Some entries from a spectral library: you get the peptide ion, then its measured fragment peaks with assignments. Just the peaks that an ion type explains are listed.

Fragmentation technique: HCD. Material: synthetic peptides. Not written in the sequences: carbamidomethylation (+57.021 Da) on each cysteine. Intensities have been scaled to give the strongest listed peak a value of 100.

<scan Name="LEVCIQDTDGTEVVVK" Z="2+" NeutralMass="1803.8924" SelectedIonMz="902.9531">
<mzs>147.11 215.14 243.13 246.13 246.18 260.11 274.12 342.20 345.25 373.19 389.15 402.18 444.32 474.24 502.23 587.32 615.32 723.85 731.43 732.36 743.37 772.88 781.89 846.46 858.41 893.95 947.50 1062.53 1172.58 1173.57 1190.59 1303.67 1361.59 1446.67 1463.70 1562.76</mzs>
<intensities>18 9 55 6 23 18 10 30 23 12 6 9 8 12 38 11 31 7 11 29 11 10 44 18 11 22 28 64 10 27 100 42 6 6 34 8</intensities>
<ion>"y1" "a2" "b2" "CI-CO internal" "y2" "VC internal" "CI internal" "b3" "y3" "VCI internal" "EVC internal" "CIQ internal" "y4" "a4" "b4" "a5" "b5" "y13-NH3++" "y7" "y13++" "b6" "y14-H2O++" "y14++" "y8" "b7" "p-H2O++" "y9" "y10" "y11-H2O" "y11-NH3" "y11" "y12" "b12" "y13-NH3" "y13" "y14"</ion>
</scan>
Confidence: 0.99

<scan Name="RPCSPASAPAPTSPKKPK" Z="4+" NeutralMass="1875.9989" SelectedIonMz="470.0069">
<mzs>129.10 130.09 131.08 141.10 147.11 159.08 169.10 171.11 199.11 207.60 226.15 238.12 240.13 244.17 251.12 254.16 256.13 257.20 290.64 299.64 313.19 333.72 350.88 354.25 369.67 372.26 405.19 414.19 432.77 441.28 441.77 473.23 477.29 483.21 501.22 511.29 525.82 597.41 639.38 641.31 669.32 684.44 728.35 738.33 756.34 785.49 799.39 827.38 882.54 953.58 1050.62</mzs>
<intensities>46 7 10 54 10 7 41 11 12 7 49 15 6 32 6 15 10 6 5 6 10 6 10 26 5 9 7 16 23 9 90 35 20 27 100 7 24 28 26 23 35 23 13 45 24 17 18 7 53 9 6</intensities>
<ion>"y1-H2O" "y1-NH3" "AS-CO internal" "PA-CO internal" "y1" "AS internal" "PA internal" "PT-CO internal" "PT internal" "b3++" "y2-H2O" "SPA-H2O internal" "APA internal" "y2" "b4++" "b2" "SPA internal" "KK internal" "b5-H2O++" "b5++" "SPK internal" "y6-H2O++" "y10+++" "y3-H2O" "b7-H2O++" "y3" "b8-H2O++" "b3" "y8-H2O++" "SPKK internal" "y8++" "a4" "y9++" "b4-H2O" "b4" "PTSPK internal" "y10++" "y5" "PTSPKK internal" "a6" "b6" "y6" "a7" "b7-H2O" "b7" "y7" "a8" "b8" "y8" "y9" "y10"</ion>
</scan>
Confidence: 0.99

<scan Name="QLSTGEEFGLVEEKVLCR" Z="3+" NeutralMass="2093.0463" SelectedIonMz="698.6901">
<mzs>120.08 161.09 171.08 175.12 187.07 189.09 201.12 214.15 224.14 225.12 242.15 311.17 312.15 316.11 335.15 448.23 458.24 467.24 516.78 547.30 573.32 601.83 675.37 692.69 727.32 730.88 739.89 804.43 823.91 832.92 874.42 883.44 926.96 931.42 933.48 983.49 1032.55 1044.49 1145.63 1202.65 1349.72 1478.76</mzs>
<intensities>39 9 15 18 14 8 10 62 18 16 20 9 9 11 13 38 13 9 24 40 11 46 78 87 13 12 46 58 14 84 13 27 76 34 100 10 73 25 12 50 21 10</intensities>
<ion>"F immonium" "ST-CO internal" "ST-H2O internal" "y1" "GE internal" "ST internal" "LS internal" "a2" "b2-H2O" "b2-NH3" "b2" "b3-H2O" "b3-NH3" "GEE internal" "y2" "y3" "y7-H2O++" "y7++" "y8++" "y4" "y9++" "y10++" "y11++" "p-H2O+++" "b7-H2O" "y12-H2O++" "y12++" "y6" "b15++" "y14++" "y15-H2O++" "y15++" "y16++" "b9-H2O" "y7" "y17++" "y8" "b10-H2O" "y9" "y10" "y11" "y12"</ion>
</scan>
Confidence: 0.99

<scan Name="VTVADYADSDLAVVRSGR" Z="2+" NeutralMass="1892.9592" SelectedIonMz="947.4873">
<mzs>136.08 173.13 175.12 183.11 201.12 282.18 286.14 300.19 319.17 350.13 371.23 387.19 458.25 486.25 530.30 557.31 574.34 587.82 656.38 704.86 727.42 797.90 835.38 840.50 847.43 857.53 897.96 938.48 1042.56 1059.58 1157.60 1174.61 1227.66 1228.63 1245.65 1391.71 1506.70</mzs>
<intensities>12 8 16 11 19 27 12 5 13 7 5 9 6 8 76 6 6 6 7 100 6 14 6 9 18 36 9 21 10 19 14 8 5 12 6 6 9</intensities>
<ion>"Y immonium" "a2" "y1" "b2-H2O" "b2" "b3-H2O" "VAD internal" "b3" "y3" "ADY internal" "b4" "TVAD internal" "y4-NH3" "b5" "y10++" "y5-NH3" "y5" "y11++" "y6-NH3" "y13++" "y7-NH3" "y15++" "b8" "y8-NH3" "y16++" "y8" "y17++" "p-H2O++" "y10-NH3" "y10" "y11-NH3" "y11" "y12-H2O" "y12-NH3" "y12" "y13-NH3" "y14-NH3"</ion>
</scan>
Confidence: 0.99

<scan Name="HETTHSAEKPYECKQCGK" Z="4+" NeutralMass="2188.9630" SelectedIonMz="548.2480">
<mzs>110.07 129.10 130.09 133.04 147.11 159.08 204.13 225.10 239.11 249.10 267.11 289.13 303.63 338.15 347.15 364.17 368.15 390.68 438.19 447.19 451.19 469.21 474.21 475.20 492.22 543.75 544.00 550.20 585.26 606.26 620.32 649.30 678.29 696.80 780.35 792.86 891.37 893.38 909.39 1072.46 1169.51</mzs>
<intensities>100 62 6 6 7 7 10 5 12 6 25 6 17 9 15 15 7 5 7 9 17 12 9 14 9 9 16 5 19 5 10 8 5 5 15 10 5 6 11 6 28</intensities>
<ion>"H immonium" "y1-H2O" "y1-NH3" "C(cam) immonium" "y1" "SA internal" "y2" "HS internal" "a2" "b2-H2O" "b2" "CK internal" "b5++" "b6-H2O++" "b6++" "y3" "b3" "y6++" "b8-H2O++" "b8++" "b4-H2O" "b4" "y4-H2O" "y4-NH3" "y4" "p-H2O++++" "p-NH3++++" "PYEC internal" "y9++" "b5" "y5" "y10++" "PYECK internal" "b12-H2O++" "y6" "y13++" "y7-H2O" "b8" "y7" "y8" "y9"</ion>
</scan>
Confidence: 0.99